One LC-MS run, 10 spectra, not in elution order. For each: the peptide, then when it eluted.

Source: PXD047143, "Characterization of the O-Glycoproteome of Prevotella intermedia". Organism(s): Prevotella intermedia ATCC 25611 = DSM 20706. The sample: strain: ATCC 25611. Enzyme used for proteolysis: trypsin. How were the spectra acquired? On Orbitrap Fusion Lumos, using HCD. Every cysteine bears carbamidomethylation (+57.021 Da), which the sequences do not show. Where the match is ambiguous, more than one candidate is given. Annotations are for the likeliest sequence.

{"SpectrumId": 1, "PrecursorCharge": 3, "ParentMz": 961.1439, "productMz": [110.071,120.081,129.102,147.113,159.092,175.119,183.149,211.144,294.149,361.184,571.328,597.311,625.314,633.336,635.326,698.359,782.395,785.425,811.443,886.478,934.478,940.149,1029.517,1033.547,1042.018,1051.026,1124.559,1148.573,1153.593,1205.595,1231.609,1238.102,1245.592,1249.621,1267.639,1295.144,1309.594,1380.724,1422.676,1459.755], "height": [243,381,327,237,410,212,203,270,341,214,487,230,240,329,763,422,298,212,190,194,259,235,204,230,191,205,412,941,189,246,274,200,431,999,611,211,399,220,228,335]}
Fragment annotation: 147.113: y1 | 294.149: y2 | 635.326: y5 | 782.395: y6 | 1309.594: y11 | 1422.676: y12 | 633.336: b5 | 934.478: b8 | 1033.547: b9 | 1148.573: b10 | 1249.621: b11 | 625.314: b11²⁺ | 1459.755: b13 | 1238.102: b22²⁺ | 129.102: y1-H2O | 571.328: y5-CH4SO | 1029.517: y9-CH4SO | 1245.592: y11-CH4SO | 1231.609: b11-H2O | 1042.018: b19-NH3²⁺ | 183.149: internal PL-CO | 211.144: internal PL | 110.071: imm(H) | 120.081: imm(F)
Leading candidate: FTDIRPGFVDTPLLSESSHFPMLM[Oxidation]K 0.95
Recorded at 47.2 min

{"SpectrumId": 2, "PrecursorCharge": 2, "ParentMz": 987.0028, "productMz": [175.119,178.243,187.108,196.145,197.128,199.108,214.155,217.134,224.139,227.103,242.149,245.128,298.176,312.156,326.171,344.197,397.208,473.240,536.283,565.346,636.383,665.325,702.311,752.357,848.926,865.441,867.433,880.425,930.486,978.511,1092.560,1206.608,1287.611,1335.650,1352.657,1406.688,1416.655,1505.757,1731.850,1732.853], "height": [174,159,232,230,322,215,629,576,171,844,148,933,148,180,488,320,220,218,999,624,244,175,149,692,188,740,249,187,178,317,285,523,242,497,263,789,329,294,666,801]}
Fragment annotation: 175.119: y1 | 536.283: y4 | 665.325: y5 | 752.357: y6 | 865.441: y7 | 1092.560: y9 | 1206.608: y10 | 1335.650: y11 | 1406.688: y12 | 1505.757: y13 | 1731.850: y15 | 242.149: b2 | 224.139: b2-H2O | 214.155: a2 | 199.108: internal PT | 227.103: internal PE | 326.171: internal PEV | 397.208: internal PEVA | 1732.853: y15 iso1
Leading candidate: QLPEVAENNIISEPTYR 0.99
Probable second peptide in the scan: DVPFVENDQFM[Oxidation]APHIAK, charge 2, m/z 987.48; its peaks: 312.156: b3 | 565.346: y5 | 636.383: y6 | 930.486: y8 | 1287.611: y11 | 1416.655: y12
Recorded at 40.7 min

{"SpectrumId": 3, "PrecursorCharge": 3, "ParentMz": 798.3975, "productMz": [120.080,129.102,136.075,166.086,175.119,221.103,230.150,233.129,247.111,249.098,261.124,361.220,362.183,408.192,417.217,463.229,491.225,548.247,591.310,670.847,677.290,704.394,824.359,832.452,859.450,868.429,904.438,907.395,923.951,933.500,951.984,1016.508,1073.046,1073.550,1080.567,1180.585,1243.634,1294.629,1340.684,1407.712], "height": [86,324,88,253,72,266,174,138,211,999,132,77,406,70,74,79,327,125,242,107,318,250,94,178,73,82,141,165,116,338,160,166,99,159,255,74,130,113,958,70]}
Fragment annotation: 175.119: y1 | 361.220: y3 | 591.310: y5 | 704.394: y6 | 832.452: y7 | 933.500: y8 | 1080.567: y9 | 1243.634: y10 | 1340.684: y11 | 670.847: y11²⁺ | 951.984: y16²⁺ | 1016.508: y17²⁺ | 1073.046: y18²⁺ | 249.098: b2 | 362.183: b3 | 491.225: b4 | 548.247: b5 | 677.290: b6 | 824.359: b7 | 907.395: b8-H2O | 221.103: a2 | 463.229: a4 | 230.150: internal TK | 233.129: internal PY-CO | 261.124: internal PY | 408.192: internal PYF | 120.080: imm(F) | 136.075: imm(Y) | 1073.550: y18²⁺ iso1
Leading candidate: [Gln->pyro-Glu]-QHLEGEFTKPYFTQLTESVR 0.99
Recorded at 44.1 min

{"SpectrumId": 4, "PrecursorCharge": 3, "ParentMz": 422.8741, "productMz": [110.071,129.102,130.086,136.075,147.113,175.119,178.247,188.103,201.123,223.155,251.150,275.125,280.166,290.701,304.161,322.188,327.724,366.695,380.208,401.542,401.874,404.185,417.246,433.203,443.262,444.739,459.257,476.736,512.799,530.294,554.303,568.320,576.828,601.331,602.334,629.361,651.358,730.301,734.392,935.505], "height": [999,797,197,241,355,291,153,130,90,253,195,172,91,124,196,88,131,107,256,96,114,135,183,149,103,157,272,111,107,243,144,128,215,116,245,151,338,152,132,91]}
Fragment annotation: 175.119: y1 | 304.161: y2 | 417.246: y3 | 554.303: y4 | 651.358: y5 | 251.150: b2 | 322.188: b3 | 734.392: y6-CH4SO | 223.155: a2 | 401.542: precursor-CH4SO³⁺ | 110.071: imm(H) | 401.874: precursor-CH4SO³⁺ iso1
Leading candidate: HLAM[Oxidation]M[Oxidation]PHLER 0.99
Recorded at 21.0 min

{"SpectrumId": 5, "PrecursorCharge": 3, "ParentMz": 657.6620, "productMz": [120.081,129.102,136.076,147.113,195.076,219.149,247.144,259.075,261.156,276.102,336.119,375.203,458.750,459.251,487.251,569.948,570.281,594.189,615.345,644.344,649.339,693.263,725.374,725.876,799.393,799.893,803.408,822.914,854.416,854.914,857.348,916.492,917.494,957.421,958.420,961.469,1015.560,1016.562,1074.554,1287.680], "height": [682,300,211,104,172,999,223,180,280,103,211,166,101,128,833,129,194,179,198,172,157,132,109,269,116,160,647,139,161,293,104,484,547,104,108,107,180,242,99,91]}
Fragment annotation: 147.113: y1 | 261.156: y2 | 487.251: y4 | 615.345: y5 | 803.408: y7 | 916.492: y8 | 458.750: y8²⁺ | 1015.560: y9 | 725.374: y13²⁺ | 247.144: b2 | 375.203: b3 | 857.348: b7 | 129.102: y1-H2O | 854.416: y15-NH3²⁺ | 219.149: a2 | 276.102: internal QM[Oxidation] | 336.119: internal YGD | 120.081: imm(F) | 136.076: imm(Y) | 854.914: y15-NH3²⁺ iso1 | 917.494: y8 iso1
Leading candidate: FVQM[Oxidation]YGDVVLGMKPENK 0.99
Recorded at 36.4 min

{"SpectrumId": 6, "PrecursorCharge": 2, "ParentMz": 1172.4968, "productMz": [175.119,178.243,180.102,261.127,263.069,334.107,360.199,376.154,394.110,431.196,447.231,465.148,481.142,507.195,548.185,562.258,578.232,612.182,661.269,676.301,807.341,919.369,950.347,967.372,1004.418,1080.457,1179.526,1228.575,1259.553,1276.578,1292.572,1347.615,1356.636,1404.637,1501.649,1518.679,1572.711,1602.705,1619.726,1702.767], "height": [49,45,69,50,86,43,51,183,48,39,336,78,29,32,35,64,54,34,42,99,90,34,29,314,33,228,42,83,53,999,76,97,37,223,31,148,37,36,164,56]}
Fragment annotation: 175.119: y1 | 360.199: y4 | 447.231: y5 | 562.258: y6 | 676.301: y7 | 807.341: y8 | 967.372: y9 | 1080.457: y10 | 1179.526: y11 | 1276.578: y12 | 1347.615: y13 | 1404.637: y14 | 1518.679: y15 | 1619.726: y16 | 261.127: b2 | 376.154: b3 | 507.195: b4 | 578.232: b5 | 950.347: y9-NH3 | 1259.553: y12-NH3 | 1501.649: y15-NH3 | 1602.705: y16-NH3 | 1702.767: y17-CH4SO | 661.269: b6-CH4SO | 1004.418: b10-CH4SO | 263.069: internal M[Oxidation]D | 394.110: internal M[Oxidation]DM | 465.148: internal M[Oxidation]DMA
Leading candidate: IM[Oxidation]DMAM[Oxidation]TNGAPVICMNDSGGAR 0.99
Recorded at 37.1 min

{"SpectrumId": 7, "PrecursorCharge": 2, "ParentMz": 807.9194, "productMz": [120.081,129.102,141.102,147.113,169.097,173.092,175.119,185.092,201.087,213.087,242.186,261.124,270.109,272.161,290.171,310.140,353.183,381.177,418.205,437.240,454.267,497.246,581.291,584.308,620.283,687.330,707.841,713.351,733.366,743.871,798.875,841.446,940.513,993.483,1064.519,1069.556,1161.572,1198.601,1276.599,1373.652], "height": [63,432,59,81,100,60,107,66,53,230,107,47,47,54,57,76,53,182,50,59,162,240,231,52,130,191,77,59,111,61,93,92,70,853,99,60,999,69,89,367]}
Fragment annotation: 175.119: y1 | 418.205: y4 | 620.283: y6 | 733.366: y7 | 993.483: y9 | 497.246: y9²⁺ | 1064.519: y10 | 1161.572: y11 | 581.291: y11²⁺ | 1276.599: y12 | 1373.652: y13 | 687.330: y13²⁺ | 743.871: y14²⁺ | 242.186: b2 | 454.267: b4 | 437.240: b4-NH3 | 141.102: internal PA-CO | 169.097: internal PA | 185.092: internal PD-CO | 213.087: internal PD | 261.124: internal PY | 310.140: internal PDP | 381.177: internal PDPA
Leading candidate: KLPDPAPYIAMGADR 0.99
Recorded at 37.4 min

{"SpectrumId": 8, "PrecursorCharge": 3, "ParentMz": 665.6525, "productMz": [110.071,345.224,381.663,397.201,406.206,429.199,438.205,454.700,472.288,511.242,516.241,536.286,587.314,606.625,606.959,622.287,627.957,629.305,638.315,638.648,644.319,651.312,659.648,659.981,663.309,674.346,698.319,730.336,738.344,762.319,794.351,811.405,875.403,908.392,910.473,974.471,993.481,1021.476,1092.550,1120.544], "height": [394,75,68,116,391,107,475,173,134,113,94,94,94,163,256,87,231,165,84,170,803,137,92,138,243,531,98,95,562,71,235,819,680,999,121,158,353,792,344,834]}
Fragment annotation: 536.286: y4 | 651.312: y5 | 738.344: y6 | 875.403: y7 | 438.205: y7²⁺ | 974.471: y8 | 516.241: b4 | 663.309: b5 | 794.351: b6 | 908.392: b7 | 454.700: b7²⁺ | 1021.476: b8 | 511.242: b8²⁺ | 1120.544: b9 | 629.305: b10²⁺ | 730.336: b12²⁺ | 472.288: y4-CH4SO | 587.314: y5-CH4SO | 674.346: y6-CH4SO | 811.405: y7-CH4SO | 406.206: y7-CH4SO²⁺ | 429.199: y7-H2O²⁺ | 910.473: y8-CH4SO | 993.481: a8 | 1092.550: a9 | 644.319: precursor-CH4SO³⁺ | 659.648: precursor-H2O³⁺ | 659.981: precursor-NH3³⁺ | 110.071: imm(H)
Leading candidate: TREEFMNLVHSDTM[Oxidation]RI 0.99
Recorded at 33.8 min

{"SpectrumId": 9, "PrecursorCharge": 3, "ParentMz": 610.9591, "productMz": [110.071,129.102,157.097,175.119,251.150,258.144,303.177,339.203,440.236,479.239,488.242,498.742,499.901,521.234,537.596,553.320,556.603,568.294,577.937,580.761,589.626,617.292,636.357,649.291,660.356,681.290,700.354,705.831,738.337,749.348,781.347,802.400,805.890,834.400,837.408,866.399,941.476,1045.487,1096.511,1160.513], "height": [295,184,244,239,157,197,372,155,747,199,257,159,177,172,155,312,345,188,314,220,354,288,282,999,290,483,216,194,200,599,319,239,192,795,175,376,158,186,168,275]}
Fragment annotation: 175.119: y1 | 303.177: y2 | 440.236: y3 | 553.320: y4 | 700.354: y5 | 681.290: y10²⁺ | 781.347: y12²⁺ | 521.234: y12³⁺ | 866.399: y14²⁺ | 577.937: y14³⁺ | 157.097: b2 | 837.408: b8 | 636.357: y5-CH4SO | 1045.487: y8-CH4SO | 1160.513: y9-CH4SO | 649.291: y10-CH4SO²⁺ | 749.348: y12-CH4SO²⁺ | 834.400: y14-CH4SO²⁺ | 339.203: b4-H2O | 129.102: a2 | 589.626: precursor-CH4SO³⁺ | 258.144: internal GLS | 110.071: imm(H)
Leading candidate: VGLSLHDDFM[Oxidation]M[Oxidation]LHQR 0.99
Recorded at 32.0 min

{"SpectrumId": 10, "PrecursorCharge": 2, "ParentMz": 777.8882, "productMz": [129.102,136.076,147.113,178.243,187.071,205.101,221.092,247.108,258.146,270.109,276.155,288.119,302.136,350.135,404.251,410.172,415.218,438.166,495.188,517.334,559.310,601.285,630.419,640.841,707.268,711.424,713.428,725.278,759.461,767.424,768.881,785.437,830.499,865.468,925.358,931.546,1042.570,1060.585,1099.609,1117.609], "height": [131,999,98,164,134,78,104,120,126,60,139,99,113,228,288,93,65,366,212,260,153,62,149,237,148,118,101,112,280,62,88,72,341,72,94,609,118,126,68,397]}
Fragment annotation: 147.113: y1 | 276.155: y2 | 404.251: y3 | 517.334: y4 | 630.419: y5 | 759.461: y6 | 830.499: y7 | 931.546: y8 | 1060.585: y9 | 1117.609: y10 | 559.310: y10²⁺ | 640.841: y11²⁺ | 438.166: b3 | 495.188: b4 | 725.278: b6 | 925.358: b8 | 129.102: y1-H2O | 258.146: y2-H2O | 1042.570: y9-H2O | 1099.609: y10-H2O | 707.268: b6-H2O | 247.108: a2 | 410.172: a3 | 768.881: precursor-H2O²⁺ | 187.071: internal GE | 221.092: internal YG | 270.109: internal GET-H2O | 288.119: internal GET | 302.136: internal ETA | 350.135: internal YGE | 415.218: internal TAEI | 136.076: imm(Y)
Leading candidate: [Gln->pyro-Glu]-QYYGETAEILKEK 0.99
Recorded at 38.8 min